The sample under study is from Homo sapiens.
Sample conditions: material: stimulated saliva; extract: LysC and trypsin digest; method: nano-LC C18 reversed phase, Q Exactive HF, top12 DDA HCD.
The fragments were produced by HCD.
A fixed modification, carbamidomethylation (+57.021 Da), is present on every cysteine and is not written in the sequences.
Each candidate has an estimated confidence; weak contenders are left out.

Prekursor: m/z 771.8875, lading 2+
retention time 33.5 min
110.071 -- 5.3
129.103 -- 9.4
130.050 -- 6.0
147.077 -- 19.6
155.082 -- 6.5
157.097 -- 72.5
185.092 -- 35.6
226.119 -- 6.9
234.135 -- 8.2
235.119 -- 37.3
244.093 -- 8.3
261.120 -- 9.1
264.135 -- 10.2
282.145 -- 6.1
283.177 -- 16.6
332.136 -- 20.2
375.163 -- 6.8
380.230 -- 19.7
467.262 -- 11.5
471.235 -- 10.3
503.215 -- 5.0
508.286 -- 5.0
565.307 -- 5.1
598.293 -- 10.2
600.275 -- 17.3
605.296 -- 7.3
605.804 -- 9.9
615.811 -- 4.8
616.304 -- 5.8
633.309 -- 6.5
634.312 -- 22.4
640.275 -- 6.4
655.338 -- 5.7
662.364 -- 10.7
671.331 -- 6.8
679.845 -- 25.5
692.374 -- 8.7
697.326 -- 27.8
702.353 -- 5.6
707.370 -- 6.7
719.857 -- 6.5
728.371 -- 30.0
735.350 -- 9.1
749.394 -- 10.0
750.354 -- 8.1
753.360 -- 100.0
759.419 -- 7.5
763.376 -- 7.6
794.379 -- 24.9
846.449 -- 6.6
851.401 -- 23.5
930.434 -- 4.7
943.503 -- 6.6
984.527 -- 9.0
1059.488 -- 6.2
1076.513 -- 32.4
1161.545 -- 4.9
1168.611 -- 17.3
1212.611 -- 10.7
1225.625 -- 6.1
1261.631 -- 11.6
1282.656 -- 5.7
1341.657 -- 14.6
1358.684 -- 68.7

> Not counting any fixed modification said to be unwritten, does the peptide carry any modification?
No, nothing to report.

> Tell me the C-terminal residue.
Glutamine, symbol Q.

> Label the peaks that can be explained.
y1 at 147.077, y2 at 261.120, y4 at 375.163, y6 at 600.275, y7 at 697.326, y8 at 794.379, y9 at 851.401, y11 at 1076.513, y13 at 1261.631, y14 at 1358.684, y14++ at 679.845, y15++ at 728.371, b2 at 185.092, b3 at 282.145, b5 at 467.262, b7 at 692.374, b8 at 749.394, b9 at 846.449, b10 at 943.503, b12 at 1168.611, b13 at 1225.625, b14 at 1282.656, y1-NH3 at 130.050, y2-NH3 at 244.093, y11-NH3 at 1059.488, y14-NH3 at 1341.657, y14-NH3++ at 671.331, y15-NH3++ at 719.857, b3-H2O at 264.135, a2 at 157.097, precursor-NH3++ at 763.376, int. PG at 155.082, int. PQ at 226.119, int. PGK at 283.177, int. PPGK at 380.230, int. PGKPQ at 508.286, int. PGKPQG at 565.307

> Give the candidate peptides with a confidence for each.
SPPGKPQGPPPQGGNQ
Match confidence: 99%

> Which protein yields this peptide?
Basic salivary proline-rich protein 2 (PRB2, P02812), residues 52 to 67 (not unique: other genes encoding it, 1).

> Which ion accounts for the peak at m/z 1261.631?
At m/z 1261.631 the ion is y13, which denotes the last 13 residues (GKPQGPPPQGGNQ), charge 1+.